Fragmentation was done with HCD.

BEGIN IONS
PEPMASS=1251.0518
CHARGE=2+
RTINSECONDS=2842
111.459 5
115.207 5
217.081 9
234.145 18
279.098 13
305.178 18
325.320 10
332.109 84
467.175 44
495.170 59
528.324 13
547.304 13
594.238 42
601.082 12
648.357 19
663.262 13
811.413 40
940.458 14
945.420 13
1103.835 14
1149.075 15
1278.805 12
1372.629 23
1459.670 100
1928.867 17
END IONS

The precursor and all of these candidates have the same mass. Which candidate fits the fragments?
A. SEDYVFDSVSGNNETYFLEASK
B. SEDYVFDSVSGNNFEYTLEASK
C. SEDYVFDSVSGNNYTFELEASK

The answer is B. Ion types: b and y; matched: 9 for A, 12 for B and 9 for C.

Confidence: 0.99
Explained peaks: 234.145 = y2, 305.178 = y3, 547.304 = y5, 648.357 = y6, 811.413 = y7, 940.458 = y8, 1372.629 = y12, 1459.670 = y13, 217.081 = b2, 332.109 = b3, 495.170 = b4, 594.238 = b5, 945.420 = y17-H2O++, 467.175 = a4, 279.098 = internal-DY